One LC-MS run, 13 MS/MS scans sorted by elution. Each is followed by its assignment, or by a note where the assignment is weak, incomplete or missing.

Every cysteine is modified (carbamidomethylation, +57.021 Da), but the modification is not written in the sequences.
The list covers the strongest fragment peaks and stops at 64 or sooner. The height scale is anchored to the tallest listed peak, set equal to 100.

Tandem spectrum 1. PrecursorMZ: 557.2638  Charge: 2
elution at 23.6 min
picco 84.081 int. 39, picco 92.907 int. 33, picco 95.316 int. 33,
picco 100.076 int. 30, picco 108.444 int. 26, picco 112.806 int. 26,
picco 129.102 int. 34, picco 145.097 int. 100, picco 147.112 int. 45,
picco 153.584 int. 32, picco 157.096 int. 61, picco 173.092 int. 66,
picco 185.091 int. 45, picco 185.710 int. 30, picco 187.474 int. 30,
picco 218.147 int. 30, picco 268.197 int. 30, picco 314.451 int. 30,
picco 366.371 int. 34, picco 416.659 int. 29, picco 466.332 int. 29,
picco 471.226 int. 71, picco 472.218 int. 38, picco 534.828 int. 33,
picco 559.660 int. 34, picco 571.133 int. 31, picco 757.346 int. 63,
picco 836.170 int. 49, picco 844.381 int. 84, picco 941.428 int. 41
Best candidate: ATPSSAYSMAK (confidence 99%)
Molecular formula: C47H76N12O17S
Precursor mass error: -3.7 ppm
Bonds covered: 5 of 10
Neutral mass: 1112.513 Da
Peak labels: 145.097 (a2) | 844.381 (y8) | 471.226 (y9^2) | 173.092 (b2) | 757.346 (y7) | 147.112 (y1) | 941.428 (y9) | 84.081 (K-NH3 immonium) | 129.102 (y1-H2O) | 218.147 (y2)

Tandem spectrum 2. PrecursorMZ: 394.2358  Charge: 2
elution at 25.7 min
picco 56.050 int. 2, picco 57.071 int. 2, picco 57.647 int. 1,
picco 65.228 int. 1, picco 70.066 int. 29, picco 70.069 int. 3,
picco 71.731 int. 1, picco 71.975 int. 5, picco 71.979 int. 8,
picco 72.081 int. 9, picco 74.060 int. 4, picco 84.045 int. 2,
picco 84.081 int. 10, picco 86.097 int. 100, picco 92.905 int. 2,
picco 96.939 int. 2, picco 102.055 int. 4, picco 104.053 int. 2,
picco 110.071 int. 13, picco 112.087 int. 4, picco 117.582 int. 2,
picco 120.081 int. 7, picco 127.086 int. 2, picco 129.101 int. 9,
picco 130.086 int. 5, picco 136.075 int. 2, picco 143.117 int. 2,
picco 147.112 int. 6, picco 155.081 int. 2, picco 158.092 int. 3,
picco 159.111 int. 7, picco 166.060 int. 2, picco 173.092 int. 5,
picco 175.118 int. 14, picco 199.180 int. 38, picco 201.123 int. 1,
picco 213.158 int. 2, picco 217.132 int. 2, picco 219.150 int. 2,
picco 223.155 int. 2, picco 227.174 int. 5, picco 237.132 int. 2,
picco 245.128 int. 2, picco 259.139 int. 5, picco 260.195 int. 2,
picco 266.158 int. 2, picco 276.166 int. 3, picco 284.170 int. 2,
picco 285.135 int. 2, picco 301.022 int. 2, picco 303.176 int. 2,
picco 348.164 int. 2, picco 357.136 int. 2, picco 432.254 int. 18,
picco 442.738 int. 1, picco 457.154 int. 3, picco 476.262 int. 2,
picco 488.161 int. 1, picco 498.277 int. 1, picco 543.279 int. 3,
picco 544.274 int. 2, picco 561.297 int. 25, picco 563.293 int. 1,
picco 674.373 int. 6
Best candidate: LLEGVTR (confidence 99%)
Molecular formula: C34H62N10O11
Precursor mass error: -3.7 ppm
Bonds covered: 4 of 6
Neutral mass: 786.457 Da
Peak labels: 86.097 (L/I immonium) | 199.180 (a2) | 561.297 (y5) | 432.254 (y4) | 175.118 (y1) | 72.081 (V immonium) | 259.139 (y2-NH3) | 227.174 (b2) | 112.087 (R-NH3 immonium) | 102.055 (E immonium) | 74.060 (T immonium) | 276.166 (y2) | 158.092 (y1-NH3) | 84.045 (E-H2O immonium) | 544.274 (y5-NH3) | 201.123 (internal VT)

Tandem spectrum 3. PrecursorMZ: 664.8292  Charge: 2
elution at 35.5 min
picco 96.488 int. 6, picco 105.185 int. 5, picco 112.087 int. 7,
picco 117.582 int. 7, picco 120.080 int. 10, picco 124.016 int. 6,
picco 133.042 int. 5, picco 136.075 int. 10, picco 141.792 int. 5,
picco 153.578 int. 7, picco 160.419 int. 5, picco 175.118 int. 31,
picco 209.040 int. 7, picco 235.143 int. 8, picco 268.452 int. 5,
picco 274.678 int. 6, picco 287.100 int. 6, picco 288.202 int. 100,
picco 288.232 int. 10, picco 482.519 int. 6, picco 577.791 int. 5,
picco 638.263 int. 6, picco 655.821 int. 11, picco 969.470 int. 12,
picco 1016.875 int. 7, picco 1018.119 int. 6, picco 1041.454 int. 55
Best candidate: M[Oxidation]DFLLHHMLR (confidence 40%); or MDFLLHHM[Oxidation]LR (confidence 15%)
Neutral mass: 1327.644 Da
Peak labels for the leading candidate: 288.202 (y2) | 1041.454 (b8) | 175.118 (y1) | 655.821 (prec-H2O^2) | 120.080 (F immonium) | 112.087 (R-NH3 immonium)

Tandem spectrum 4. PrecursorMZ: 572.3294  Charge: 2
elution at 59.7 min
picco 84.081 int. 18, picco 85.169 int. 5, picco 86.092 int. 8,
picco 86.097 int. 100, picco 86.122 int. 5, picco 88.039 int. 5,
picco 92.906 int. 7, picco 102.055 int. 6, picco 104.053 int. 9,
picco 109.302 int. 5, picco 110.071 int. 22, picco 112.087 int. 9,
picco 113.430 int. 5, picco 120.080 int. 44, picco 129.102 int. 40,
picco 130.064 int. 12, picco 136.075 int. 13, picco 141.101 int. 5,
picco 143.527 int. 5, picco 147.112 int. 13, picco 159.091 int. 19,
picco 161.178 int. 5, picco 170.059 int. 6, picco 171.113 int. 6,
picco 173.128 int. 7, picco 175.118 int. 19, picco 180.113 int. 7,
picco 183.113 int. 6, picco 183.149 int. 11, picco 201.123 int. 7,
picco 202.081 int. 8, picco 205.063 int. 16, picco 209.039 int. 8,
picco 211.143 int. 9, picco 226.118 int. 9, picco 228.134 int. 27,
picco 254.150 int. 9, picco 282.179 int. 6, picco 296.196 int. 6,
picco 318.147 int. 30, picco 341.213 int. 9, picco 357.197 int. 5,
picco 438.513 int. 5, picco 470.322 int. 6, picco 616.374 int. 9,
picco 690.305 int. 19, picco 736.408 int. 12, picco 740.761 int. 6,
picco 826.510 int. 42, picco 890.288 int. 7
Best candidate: M[Oxidation]GIPIVALTGR (confidence 90%)
Molecular formula: C50H90N14O14S
Precursor mass error: -3.4 ppm
Bonds covered: 4 of 10
Neutral mass: 1142.644 Da
Peak labels: 86.097 (L/I immonium) | 826.510 (y8) | 318.147 (b3) | 175.118 (y1) | 205.063 (b2) | 616.374 (y6) | 254.150 (b3-CH4SO) | 112.087 (R-NH3 immonium) | 104.053 (M immonium)

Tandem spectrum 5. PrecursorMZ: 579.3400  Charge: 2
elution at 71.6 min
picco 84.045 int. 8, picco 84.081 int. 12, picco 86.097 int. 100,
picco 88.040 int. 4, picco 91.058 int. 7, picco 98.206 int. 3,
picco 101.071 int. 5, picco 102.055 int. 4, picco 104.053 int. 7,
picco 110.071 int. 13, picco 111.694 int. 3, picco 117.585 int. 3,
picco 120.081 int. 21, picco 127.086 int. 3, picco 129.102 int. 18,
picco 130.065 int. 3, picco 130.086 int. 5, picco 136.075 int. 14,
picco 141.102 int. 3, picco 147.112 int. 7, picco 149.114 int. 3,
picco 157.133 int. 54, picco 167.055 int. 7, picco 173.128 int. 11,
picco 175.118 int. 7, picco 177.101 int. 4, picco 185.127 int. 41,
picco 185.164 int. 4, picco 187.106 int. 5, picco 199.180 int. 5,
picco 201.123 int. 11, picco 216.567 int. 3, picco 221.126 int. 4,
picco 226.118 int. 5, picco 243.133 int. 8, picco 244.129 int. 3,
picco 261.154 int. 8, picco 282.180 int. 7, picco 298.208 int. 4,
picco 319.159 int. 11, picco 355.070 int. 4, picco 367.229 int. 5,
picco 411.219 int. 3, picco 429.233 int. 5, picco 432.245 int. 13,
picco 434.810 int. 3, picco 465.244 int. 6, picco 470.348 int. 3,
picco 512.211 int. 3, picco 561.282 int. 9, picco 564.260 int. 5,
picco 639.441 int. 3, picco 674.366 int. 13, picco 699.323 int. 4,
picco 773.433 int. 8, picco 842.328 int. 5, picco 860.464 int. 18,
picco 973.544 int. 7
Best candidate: ALLSVIELGDK (confidence 99%)
Molecular formula: C52H92N12O17
Precursor mass error: -4.2 ppm
Bonds covered: 8 of 10
Neutral mass: 1156.665 Da
Peak labels: 86.097 (L/I immonium) | 157.133 (a2) | 185.127 (b2) | 860.464 (y8) | 129.102 (y1-H2O) | 674.366 (y6) | 432.245 (y4) | 84.081 (K-NH3 immonium) | 319.159 (y3) | 201.123 (internal LS) | 173.128 (internal LS-CO) | 561.282 (y5) | 243.133 (internal IE) | 773.433 (y7) | 84.045 (E-H2O immonium) | 147.112 (y1) | 973.544 (y9) | 130.086 (y1-NH3) | 429.233 (internal SVIE) | 367.229 (b4-H2O) | 187.106 (internal SV) | 102.055 (E immonium) | 88.040 (D immonium) | 298.208 (b3) | 244.129 (y2-H2O)

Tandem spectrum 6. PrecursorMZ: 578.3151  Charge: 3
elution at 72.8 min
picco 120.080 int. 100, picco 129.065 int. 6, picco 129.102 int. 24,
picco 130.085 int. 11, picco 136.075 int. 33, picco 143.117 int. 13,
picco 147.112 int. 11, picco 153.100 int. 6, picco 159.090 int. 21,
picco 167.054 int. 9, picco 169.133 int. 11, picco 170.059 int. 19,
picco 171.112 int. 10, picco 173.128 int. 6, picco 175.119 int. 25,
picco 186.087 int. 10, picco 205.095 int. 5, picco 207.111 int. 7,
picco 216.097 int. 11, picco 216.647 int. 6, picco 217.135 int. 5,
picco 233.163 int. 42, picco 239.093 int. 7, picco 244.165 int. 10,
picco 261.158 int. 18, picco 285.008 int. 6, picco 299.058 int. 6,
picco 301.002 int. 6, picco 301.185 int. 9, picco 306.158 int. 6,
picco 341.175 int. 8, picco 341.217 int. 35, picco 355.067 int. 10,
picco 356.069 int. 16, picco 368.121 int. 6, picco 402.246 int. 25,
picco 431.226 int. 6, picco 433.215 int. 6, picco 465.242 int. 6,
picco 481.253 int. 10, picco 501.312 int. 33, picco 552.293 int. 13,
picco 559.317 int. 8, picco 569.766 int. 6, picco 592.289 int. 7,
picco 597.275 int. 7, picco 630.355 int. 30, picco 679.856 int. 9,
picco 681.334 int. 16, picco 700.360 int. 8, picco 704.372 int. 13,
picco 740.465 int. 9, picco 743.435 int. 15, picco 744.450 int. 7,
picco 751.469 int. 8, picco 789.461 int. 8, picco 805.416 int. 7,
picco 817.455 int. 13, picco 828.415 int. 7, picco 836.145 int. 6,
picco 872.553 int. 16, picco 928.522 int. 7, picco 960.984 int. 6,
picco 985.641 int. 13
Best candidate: KSFTLPMGQLEVGGLR (confidence 90%)
Molecular formula: C77H129N21O22S
Precursor mass error: -6.2 ppm
Bonds covered: 6 of 15
Neutral mass: 1731.923 Da
Peak labels: 120.080 (F immonium) | 501.312 (y5) | 630.355 (y6) | 402.246 (y4) | 175.119 (y1) | 743.435 (y7) | 552.293 (b10^2) | 559.317 (b5-H2O) | 928.522 (y9) | 805.416 (b7)
Apparently also in the isolation window: YRIDGVLYPVLTPPK, 3+, precursor 577.66. Ions: 147.112 (y1) | 244.165 (y2) | 341.217 (y3) | 704.372 (b6) | 751.469 (y7) | 817.455 (b7)

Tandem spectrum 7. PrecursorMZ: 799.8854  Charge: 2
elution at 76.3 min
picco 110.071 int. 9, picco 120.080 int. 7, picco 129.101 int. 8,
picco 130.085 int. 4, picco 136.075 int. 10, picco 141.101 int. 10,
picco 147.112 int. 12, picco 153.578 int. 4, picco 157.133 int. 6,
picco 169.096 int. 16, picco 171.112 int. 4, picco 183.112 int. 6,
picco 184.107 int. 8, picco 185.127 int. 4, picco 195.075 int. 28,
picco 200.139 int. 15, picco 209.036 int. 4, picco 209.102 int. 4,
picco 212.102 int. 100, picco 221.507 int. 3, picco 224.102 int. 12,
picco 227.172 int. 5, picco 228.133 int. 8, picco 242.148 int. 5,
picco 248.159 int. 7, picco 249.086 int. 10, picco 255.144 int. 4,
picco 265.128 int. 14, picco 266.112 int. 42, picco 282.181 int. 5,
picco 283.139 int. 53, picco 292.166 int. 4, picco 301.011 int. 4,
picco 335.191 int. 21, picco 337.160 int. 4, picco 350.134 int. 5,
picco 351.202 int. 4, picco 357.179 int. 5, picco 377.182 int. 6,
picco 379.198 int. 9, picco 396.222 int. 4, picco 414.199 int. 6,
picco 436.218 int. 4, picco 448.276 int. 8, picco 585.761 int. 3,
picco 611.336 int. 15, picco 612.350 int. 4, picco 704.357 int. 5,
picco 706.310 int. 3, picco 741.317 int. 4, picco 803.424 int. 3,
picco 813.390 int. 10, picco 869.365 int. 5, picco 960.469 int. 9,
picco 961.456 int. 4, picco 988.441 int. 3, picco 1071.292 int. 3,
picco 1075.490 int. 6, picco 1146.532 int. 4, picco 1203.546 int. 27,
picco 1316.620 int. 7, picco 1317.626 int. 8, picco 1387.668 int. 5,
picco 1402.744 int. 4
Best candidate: NPALGADFSDYLSTK (confidence 99%)
Molecular formula: C71H107N17O25
Precursor mass error: -3.8 ppm
Bonds covered: 12 of 14
Neutral mass: 1597.756 Da
Peak labels: 212.102 (b2) | 283.139 (b3) | 266.112 (b3-NH3) | 195.075 (b2-NH3) | 1203.546 (y11) | 335.191 (y3) | 169.096 (internal PA) | 611.336 (y5) | 265.128 (b3-H2O) | 147.112 (y1) | 813.390 (y7) | 141.101 (internal PA-CO) | 136.075 (Y immonium) | 379.198 (b4-NH3) | 960.469 (y8) | 184.107 (a2) | 129.101 (y1-H2O) | 448.276 (y4) | 1317.626 (y12 iso1) | 1316.620 (y12) | 120.080 (F immonium) | 248.159 (y2) | 1075.490 (y9) | 157.133 (internal AL-CO) | 242.148 (internal ALG) | 282.181 (internal PAL) | 1387.668 (y13) | 350.134 (internal DFS) | 436.218 (b5-NH3) | 130.085 (y1-NH3) | 396.222 (b4) | 185.127 (internal AL) | 1146.532 (y10) | 171.112 (internal LG) | 255.144 (a3) | 988.441 (b10)

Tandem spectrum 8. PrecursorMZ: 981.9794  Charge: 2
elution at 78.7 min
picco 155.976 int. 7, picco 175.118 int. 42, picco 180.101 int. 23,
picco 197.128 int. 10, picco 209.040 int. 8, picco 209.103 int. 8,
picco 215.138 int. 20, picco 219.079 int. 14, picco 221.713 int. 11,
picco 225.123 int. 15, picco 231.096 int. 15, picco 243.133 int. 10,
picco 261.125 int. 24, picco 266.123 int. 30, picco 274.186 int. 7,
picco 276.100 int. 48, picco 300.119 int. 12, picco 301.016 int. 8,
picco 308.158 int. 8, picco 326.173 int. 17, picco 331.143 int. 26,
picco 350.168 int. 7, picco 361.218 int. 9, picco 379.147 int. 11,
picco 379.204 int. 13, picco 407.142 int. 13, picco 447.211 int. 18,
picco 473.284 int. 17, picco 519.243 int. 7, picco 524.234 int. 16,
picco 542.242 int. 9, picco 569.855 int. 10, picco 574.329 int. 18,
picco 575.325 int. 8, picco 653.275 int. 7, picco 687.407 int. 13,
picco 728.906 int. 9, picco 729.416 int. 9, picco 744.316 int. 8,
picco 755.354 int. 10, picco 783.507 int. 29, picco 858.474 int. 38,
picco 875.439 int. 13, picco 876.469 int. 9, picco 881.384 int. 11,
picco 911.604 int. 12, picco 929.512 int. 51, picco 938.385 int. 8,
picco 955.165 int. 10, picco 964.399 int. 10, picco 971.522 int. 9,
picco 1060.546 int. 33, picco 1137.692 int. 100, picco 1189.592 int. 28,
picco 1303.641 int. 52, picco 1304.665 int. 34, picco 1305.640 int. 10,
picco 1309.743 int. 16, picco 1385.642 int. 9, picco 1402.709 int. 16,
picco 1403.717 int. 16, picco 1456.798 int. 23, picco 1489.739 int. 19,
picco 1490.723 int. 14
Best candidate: ELTESVNEMAGNLTAQVR isolated at M+1 (confidence 90%)
Molecular formula: C80H136N24O31S
Bonds covered: 13 of 17
Neutral mass: 1961.944 Da (M+1 peak)
Peak labels: 1303.641 (y12) | 929.512 (y9) | 175.118 (y1) | 858.474 (y8) | 1060.546 (y10) | 1189.592 (y11) | 215.138 (a2) | 1489.739 (y14) | 574.329 (y5) | 473.284 (y4) | 326.173 (b3-H2O) | 1403.717 (y13 iso1) | 1402.709 (y13) | 225.123 (b2-H2O) | 687.407 (y6) | 243.133 (b2) | 755.354 (b7-H2O) | 542.242 (b5-H2O) | 274.186 (y2)

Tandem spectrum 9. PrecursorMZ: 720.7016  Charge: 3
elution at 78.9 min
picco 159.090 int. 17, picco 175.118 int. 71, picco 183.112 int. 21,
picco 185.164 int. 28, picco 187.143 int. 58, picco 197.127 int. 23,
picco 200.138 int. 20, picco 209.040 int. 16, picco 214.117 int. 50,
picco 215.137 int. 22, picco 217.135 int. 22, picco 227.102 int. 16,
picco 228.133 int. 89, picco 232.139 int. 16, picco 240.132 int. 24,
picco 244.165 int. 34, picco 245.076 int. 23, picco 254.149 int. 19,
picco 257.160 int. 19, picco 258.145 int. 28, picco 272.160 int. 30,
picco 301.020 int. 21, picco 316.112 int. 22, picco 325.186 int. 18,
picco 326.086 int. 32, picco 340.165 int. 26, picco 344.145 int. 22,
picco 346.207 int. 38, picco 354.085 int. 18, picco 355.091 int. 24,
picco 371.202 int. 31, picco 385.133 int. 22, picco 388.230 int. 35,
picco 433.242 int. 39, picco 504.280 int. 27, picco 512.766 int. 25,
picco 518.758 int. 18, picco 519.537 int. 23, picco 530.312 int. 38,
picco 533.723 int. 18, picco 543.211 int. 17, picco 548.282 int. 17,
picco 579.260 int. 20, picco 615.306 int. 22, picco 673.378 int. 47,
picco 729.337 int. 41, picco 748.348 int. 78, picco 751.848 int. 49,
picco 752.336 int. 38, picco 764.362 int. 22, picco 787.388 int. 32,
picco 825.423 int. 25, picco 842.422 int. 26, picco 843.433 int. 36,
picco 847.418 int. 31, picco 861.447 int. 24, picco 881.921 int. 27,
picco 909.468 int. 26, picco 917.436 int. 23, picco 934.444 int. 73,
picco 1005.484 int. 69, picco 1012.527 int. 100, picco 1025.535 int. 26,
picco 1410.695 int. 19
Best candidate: INVEDTGIVTIASVDEASAQK (confidence 99%)
Molecular formula: C91H154N24O36
Precursor mass error: -5.9 ppm
Bonds covered: 10 of 20
Neutral mass: 2159.083 Da
Peak labels: 228.133 (b2) | 748.348 (y7) | 934.444 (y9) | 1005.484 (y10) | 729.337 (b7) | 433.242 (y4) | 346.207 (y3) | 847.418 (y8) | 272.160 (internal TGI) | 258.145 (y2-NH3) | 504.280 (y5) | 842.422 (b8) | 917.436 (y9-NH3) | 316.112 (internal DEA) | 615.306 (y6-H2O) | 344.145 (internal VED) | 200.138 (a2) | 257.160 (y2-H2O) | 254.149 (internal TGI-H2O)

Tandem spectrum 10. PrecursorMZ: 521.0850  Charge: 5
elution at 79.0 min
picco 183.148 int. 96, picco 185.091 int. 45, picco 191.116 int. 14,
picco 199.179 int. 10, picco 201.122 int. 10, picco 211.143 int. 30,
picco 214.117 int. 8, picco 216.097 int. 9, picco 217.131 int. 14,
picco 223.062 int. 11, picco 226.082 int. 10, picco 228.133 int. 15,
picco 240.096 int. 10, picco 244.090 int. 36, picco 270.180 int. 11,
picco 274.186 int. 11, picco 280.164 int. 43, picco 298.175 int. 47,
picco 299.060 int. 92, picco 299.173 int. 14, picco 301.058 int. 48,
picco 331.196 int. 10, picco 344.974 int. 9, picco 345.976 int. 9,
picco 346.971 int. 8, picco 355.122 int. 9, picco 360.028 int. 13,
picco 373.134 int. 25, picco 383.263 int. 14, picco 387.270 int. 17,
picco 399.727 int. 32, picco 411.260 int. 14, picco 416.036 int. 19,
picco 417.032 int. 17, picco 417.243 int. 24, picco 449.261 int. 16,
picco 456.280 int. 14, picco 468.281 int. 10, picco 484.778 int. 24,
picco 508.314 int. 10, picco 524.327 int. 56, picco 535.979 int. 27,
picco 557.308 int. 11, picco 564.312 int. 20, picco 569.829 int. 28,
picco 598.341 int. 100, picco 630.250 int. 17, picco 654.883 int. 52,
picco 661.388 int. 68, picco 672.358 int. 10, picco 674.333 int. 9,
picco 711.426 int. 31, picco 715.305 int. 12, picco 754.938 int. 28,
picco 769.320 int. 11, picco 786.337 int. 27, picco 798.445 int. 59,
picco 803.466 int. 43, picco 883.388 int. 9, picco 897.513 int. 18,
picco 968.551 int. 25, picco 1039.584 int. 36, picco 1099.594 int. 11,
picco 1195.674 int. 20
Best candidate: GVNEEWAPIPSLLGVAAVHHHLVR (confidence 99%)
Molecular formula: C119H185N35O31
Precursor mass error: -3.4 ppm
Bonds covered: 17 of 23
Neutral mass: 2600.389 Da
Peak labels: 598.341 (y11^2) | 183.148 (internal PI-CO) | 661.388 (y5) | 798.445 (y6) | 524.327 (y4) | 654.883 (y12^2) | 298.175 (internal IPS) | 185.091 (internal PS) | 803.466 (y15^2) | 280.164 (internal IPS-H2O) | 1039.584 (y9) | 244.090 (internal NE) | 399.727 (y6^2) | 711.426 (y13^2) | 211.143 (internal PI) | 569.829 (y10^2) | 754.938 (y14^2) | 535.979 (y15^3) | 786.337 (b7) | 968.551 (y8) | 373.134 (internal NEE) | 484.778 (y8^2) | 1195.674 (y11) | 897.513 (y7) | 387.270 (y3) | 449.261 (y7^2) | 228.133 (internal GVA) | 383.263 (internal LLGV) | 411.260 (internal IPSL) | 715.305 (b6) | 274.186 (y2) | 769.320 (b7-NH3) | 270.180 (internal LGV) | 508.314 (internal PIPSL) | 331.196 (y5^2) | 226.082 (internal NE-H2O) | 468.281 (internal PSLLG) | 201.122 (internal SL) | 883.388 (b8) | 355.122 (internal NEE-H2O) | 216.097 (internal NE-CO) | 214.117 (internal VN)

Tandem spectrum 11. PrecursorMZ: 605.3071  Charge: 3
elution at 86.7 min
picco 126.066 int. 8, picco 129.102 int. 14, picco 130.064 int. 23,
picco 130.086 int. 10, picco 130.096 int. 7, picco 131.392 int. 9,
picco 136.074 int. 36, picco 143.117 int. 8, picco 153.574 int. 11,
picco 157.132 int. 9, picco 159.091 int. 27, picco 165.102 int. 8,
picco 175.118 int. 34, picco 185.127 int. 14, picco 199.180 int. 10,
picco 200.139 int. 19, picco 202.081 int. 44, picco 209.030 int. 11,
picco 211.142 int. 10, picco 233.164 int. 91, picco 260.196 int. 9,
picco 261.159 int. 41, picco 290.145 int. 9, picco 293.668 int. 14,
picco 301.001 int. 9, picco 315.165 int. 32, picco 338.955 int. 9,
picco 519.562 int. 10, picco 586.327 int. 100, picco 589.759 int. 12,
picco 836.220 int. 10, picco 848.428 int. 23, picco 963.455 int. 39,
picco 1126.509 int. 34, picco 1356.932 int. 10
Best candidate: FLLSNLYDFDPAKDR (confidence 99%)
Molecular formula: C84H124N20O25
Precursor mass error: -2.9 ppm
Bonds covered: 7 of 14
Neutral mass: 1812.899 Da
Peak labels: 586.327 (y5) | 233.164 (a2) | 202.081 (internal SN) | 261.159 (b2) | 963.455 (y8) | 136.074 (Y immonium) | 1126.509 (y9) | 175.118 (y1) | 315.165 (internal LSN) | 848.428 (y7) | 200.139 (internal AK) | 293.668 (y5^2) | 290.145 (y2)

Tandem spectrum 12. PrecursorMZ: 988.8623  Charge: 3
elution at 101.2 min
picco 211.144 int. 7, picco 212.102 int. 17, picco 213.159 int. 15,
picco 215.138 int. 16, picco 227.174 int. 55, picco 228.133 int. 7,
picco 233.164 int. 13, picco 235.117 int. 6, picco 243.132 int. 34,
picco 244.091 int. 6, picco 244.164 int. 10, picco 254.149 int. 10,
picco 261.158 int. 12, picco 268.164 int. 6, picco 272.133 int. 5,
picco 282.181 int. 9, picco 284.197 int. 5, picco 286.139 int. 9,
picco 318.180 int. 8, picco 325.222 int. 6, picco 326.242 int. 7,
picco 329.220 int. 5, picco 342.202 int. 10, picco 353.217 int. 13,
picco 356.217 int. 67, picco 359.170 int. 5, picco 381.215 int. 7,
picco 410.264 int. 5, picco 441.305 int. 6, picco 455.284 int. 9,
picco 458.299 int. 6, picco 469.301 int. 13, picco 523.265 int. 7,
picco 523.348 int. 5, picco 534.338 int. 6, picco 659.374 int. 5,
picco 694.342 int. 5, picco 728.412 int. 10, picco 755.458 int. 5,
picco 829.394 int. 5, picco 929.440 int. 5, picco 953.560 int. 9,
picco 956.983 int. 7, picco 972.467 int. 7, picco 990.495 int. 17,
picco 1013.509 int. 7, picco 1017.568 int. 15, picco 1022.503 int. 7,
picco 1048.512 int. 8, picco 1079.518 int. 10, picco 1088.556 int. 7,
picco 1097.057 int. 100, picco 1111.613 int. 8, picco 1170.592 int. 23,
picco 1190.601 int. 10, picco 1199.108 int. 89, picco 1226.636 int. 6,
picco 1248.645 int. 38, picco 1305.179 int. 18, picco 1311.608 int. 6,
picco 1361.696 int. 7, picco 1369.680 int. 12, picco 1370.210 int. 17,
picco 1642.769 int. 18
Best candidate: LLELVGFPAIIRPSFTMGGTGGNIAYNR (confidence 90%)
Molecular formula: C135H214N36O37S
Precursor mass error: -1.4 ppm
Bonds covered: 11 of 27
Neutral mass: 2963.565 Da
Peak labels: 1097.057 (y21^2) | 1199.108 (y23^2) | 356.217 (b3) | 227.174 (b2) | 1248.645 (y24^2) | 243.132 (internal LE) | 1170.592 (y22^2) | 1642.769 (y16) | 1305.179 (y25^2) | 215.138 (internal LE-CO) | 213.159 (internal LV) | 469.301 (b4) | 1079.518 (y11) | 1190.601 (y23-NH3^2) | 342.202 (internal ELV) | 455.284 (internal LELV) | 282.181 (internal PAI) | 1088.556 (y21-NH3^2) | 523.265 (y4) | 228.133 (internal NI) | 1022.503 (y10) | 441.305 (a4) | 1311.608 (y13) | 272.133 (y2-NH3)

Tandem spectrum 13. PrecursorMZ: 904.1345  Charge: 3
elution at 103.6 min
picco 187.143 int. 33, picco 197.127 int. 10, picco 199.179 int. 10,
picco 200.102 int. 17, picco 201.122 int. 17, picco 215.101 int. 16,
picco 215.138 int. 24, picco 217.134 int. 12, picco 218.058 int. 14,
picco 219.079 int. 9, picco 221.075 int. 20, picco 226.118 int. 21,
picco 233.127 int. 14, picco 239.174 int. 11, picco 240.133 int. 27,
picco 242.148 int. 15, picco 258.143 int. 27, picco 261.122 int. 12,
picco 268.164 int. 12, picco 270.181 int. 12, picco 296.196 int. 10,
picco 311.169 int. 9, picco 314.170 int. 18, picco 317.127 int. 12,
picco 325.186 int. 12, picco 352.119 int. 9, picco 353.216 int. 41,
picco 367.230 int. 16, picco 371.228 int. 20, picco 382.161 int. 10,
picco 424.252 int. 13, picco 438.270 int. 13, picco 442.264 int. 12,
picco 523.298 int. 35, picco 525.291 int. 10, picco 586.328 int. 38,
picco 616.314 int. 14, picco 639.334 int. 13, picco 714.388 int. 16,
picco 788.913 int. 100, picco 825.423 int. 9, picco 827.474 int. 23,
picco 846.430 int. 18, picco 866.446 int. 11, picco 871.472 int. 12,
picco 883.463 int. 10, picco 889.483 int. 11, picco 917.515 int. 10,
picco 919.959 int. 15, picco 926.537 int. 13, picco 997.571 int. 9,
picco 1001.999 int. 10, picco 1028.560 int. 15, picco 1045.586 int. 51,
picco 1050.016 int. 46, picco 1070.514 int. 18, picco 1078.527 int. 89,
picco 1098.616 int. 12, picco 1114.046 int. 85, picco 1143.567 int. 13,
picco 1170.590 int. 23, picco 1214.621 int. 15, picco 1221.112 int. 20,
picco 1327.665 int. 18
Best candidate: IGVTLAGPYFDTMIADYLLNPNRR (confidence 90%)
Molecular formula: C123H192N32O35S
Precursor mass error: -4.9 ppm
Bonds covered: 10 of 23
Neutral mass: 2709.382 Da
Peak labels: 788.913 (y13^2) | 1078.527 (y18^2) | 1114.046 (y19^2) | 1045.586 (y8) | 1050.016 (y17^2) | 353.216 (b4-H2O) | 523.298 (y8^2) | 187.143 (internal TL-CO) | 240.133 (internal GVT-H2O) | 258.143 (internal GVT) | 215.138 (internal TL) | 1170.590 (y20^2) | 226.118 (internal AGP) | 1221.112 (y21^2) | 371.228 (b4) | 846.430 (y14^2) | 201.122 (internal VT) | 1028.560 (y8-NH3) | 242.148 (internal LAG) | 919.959 (y15^2) | 1214.621 (y10-NH3) | 233.127 (internal PY-CO) | 639.334 (y5-NH3) | 438.270 (internal LLNP) | 270.181 (b3) | 325.186 (internal LNP) | 261.122 (internal PY) | 866.446 (y23^3) | 197.127 (internal TL-H2O) | 525.291 (y4-NH3)

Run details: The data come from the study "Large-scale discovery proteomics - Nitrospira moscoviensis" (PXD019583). Source organism: Nitrospira moscoviensis. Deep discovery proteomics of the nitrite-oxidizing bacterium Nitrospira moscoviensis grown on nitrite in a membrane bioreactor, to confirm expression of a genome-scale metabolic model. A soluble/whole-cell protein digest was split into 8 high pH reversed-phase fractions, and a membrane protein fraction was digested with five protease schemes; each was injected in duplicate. Soluble proteins: bead/sonication lysis, TCA precipitation, urea, DTT/IAM, trypsin, high pH RP fractionation (8 fractions). Membranes: French press, ultracentrifugation, DDM solubilisation, LysC/trypsin/chymotrypsin digests, Oasis HLB. Nano-LC DDA on Q Exactive Plus, duplicate injections. Experimental condition: run type: fraction series; strain: M-1; genome: NZ_CP011801.1; material: cells; medium: NOB mineral salts medium with nitrite; setting: membrane bioreactor, steady state; extract: soluble protein fraction, high pH reversed-phase fractionated; fraction: high pH fraction 8. Proteolysis was carried out with trypsin.